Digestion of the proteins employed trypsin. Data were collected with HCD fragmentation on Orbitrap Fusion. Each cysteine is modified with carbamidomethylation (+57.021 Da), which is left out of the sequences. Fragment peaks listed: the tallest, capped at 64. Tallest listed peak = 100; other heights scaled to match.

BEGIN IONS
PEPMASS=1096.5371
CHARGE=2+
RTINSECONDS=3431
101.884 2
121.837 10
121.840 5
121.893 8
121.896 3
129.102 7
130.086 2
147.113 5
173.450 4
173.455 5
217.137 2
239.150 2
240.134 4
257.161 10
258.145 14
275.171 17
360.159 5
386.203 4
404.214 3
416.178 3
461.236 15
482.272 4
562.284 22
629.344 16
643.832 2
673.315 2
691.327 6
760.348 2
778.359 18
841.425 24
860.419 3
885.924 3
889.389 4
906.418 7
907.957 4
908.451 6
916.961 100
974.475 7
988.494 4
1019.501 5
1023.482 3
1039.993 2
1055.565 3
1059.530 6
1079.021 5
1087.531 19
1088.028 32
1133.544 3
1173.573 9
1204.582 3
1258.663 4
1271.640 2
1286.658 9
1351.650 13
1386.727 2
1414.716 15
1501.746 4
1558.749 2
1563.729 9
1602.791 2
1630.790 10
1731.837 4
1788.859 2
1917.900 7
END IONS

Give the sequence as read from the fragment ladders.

Precursor m/z 1096.5371, charge 2+, neutral mass 2191.060 Da.

y-ion ladder, read starting at the C-terminus, from H2O plus a proton (19.018):
y1 147.113: +128.095 = K
y2 275.171: +128.058 = Q
y3 404.214: +129.043 = E
y4 461.236: +57.022 = G
y5 562.284: +101.048 = T
y6 691.327: +129.043 = E
y7 778.359: +87.032 = S
y8 906.418: +128.059 = Q
y9 1019.501: +113.083 = L/I
y10 1133.544: +114.043 = N
y11 1204.582: +71.038 = A
y12 1351.650: +147.068 = F
y14 1563.729: +212.079 = possibly D + P
Beyond the last y ion, up to the whole peptide (MH+): 628.34 = an unassigned stretch

b series read N-terminus first; origin at a proton (1.007):
b 360.159: +359.152 = an unassigned stretch
b 629.344: +269.185 = possibly L/I + R
b 841.425: +212.081 = possibly D + P
b 988.494: +147.069 = F
b 1059.530: +71.036 = A
b 1173.573: +114.043 = N
b 1286.658: +113.085 = L/I
b 1414.716: +128.058 = Q
b 1501.746: +87.030 = S
b 1630.790: +129.044 = E
b 1731.837: +101.047 = T
b 1788.859: +57.022 = G
b 1917.900: +129.041 = E
Final b -> MH+ less water: 256.16 = possibly K + Q

What the steps support is [gap 359.152][gap 269.185][gap 212.081]FANLQSETGEQK; they leave the rest open. L stands for leucine or isoleucine, which have the same mass.

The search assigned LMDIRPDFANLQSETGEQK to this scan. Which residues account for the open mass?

359.152: LMD, 359.151 by calculation
269.185: IR, 269.185 by calculation
212.081: PD, 212.080 by calculation
Total: 2191.058 Da calculated, 2191.060 Da from the precursor.

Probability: 99%
Annotation:
129.102  y1-H2O
130.086  y1-NH3
147.113  y1
217.137  a2
257.161  y2-H2O
258.145  y2-NH3
275.171  y2
360.159  b3
386.203  y3-H2O
404.214  y3
416.178  int TGEQ
461.236  y4
482.272  int DIRP
562.284  y5
629.344  b5
643.832  b11²⁺
673.315  y6-H2O
691.327  y6
760.348  y7-H2O
778.359  y7
841.425  b7
860.419  y15²⁺
885.924  b16-H2O²⁺
889.389  y8-NH3
906.418  y8
907.957  y16-H2O²⁺
908.451  y16-NH3²⁺
916.961  y16²⁺
974.475  y17²⁺
988.494  b8
1019.501  y9
1023.482  b18²⁺
1039.993  y18²⁺
1059.530  b9
1087.531  precursor-H2O²⁺
1088.028  precursor-NH3²⁺
1133.544  y10
1173.573  b10
1204.582  y11
1258.663  a11
1286.658  b11
1351.650  y12
1386.727  a12
1414.716  b12
1501.746  b13
1563.729  y14
1602.791  a14
1630.790  b14
1731.837  b15
1788.859  b16
1917.900  b17